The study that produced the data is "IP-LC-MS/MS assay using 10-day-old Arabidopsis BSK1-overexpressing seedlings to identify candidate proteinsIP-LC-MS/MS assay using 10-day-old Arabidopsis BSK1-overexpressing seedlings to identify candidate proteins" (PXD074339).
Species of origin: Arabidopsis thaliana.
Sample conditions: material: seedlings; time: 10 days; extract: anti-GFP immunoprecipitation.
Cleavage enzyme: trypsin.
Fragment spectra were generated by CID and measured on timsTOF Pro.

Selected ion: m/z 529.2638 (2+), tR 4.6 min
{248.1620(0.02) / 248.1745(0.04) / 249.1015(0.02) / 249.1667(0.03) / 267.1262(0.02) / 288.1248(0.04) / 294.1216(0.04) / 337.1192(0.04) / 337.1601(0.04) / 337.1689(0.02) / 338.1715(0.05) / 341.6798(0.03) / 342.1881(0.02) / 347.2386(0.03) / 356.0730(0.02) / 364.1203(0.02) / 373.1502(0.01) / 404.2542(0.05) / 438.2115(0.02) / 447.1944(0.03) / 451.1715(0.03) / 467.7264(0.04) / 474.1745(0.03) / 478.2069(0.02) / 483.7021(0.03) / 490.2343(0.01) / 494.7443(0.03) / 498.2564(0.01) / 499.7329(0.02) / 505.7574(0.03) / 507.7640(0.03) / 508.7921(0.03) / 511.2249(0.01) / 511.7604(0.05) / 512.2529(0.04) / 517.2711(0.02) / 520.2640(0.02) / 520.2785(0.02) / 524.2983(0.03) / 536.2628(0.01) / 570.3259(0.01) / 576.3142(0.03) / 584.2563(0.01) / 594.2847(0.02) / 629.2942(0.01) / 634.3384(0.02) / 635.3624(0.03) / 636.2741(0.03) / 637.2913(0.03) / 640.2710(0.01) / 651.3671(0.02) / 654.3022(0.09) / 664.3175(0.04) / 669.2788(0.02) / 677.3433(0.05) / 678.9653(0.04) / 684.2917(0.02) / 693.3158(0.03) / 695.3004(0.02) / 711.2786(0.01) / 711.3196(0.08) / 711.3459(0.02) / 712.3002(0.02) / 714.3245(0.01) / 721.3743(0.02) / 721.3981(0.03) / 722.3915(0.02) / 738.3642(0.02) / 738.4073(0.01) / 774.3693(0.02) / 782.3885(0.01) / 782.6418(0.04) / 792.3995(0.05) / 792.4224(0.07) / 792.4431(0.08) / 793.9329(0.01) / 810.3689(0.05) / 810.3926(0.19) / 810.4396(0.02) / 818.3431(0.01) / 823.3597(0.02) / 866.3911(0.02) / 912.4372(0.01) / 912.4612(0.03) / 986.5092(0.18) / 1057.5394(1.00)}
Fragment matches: 248.1620 y2; 404.2542 y4; 634.3384 y6; 721.3743 y7; 792.3995 y8; 986.5092 y9; 337.1601 b3; 711.3196 b7; 810.3689 b8; 636.2741 b6-H2O; 520.2640 parent-H2O++
Likeliest peptide: AH[Carbamidomethyl]ASTEGVTK
ID confidence: 45%
Runners-up: [Carbamidomethyl]-AHASTEGVTK (40%)
Measured neutral mass: 1056.513 Da